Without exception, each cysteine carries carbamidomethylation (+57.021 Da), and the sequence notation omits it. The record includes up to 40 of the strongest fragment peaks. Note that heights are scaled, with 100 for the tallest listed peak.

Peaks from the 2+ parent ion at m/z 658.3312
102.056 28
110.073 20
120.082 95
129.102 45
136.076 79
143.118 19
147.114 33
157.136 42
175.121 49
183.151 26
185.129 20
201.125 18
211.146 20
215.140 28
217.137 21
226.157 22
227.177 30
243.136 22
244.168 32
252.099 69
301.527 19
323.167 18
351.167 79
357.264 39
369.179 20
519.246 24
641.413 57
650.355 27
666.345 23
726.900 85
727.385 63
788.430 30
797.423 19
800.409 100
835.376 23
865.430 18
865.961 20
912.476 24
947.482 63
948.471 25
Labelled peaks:
175.121  y1
800.409  y7
947.482  y8
369.179  b4
797.423  b8
252.099  b3-H2O
351.167  b4-H2O
120.082  immonium F
Proposed peptide: (+27.99)-GPSVFPLAPCSR
Est. probability: 35%
Neutral mass: 1314.648 Da

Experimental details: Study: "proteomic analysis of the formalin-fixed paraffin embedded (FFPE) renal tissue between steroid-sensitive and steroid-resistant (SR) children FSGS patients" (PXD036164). Sample from Homo sapiens. Conditions of this sample: material: kidney biopsy, formalin-fixed paraffin-embedded; clinical group: focal segmental glomerulosclerosis (children). Proteolysis: trypsin. Instrument = Q Exactive HF; fragmentation = HCD.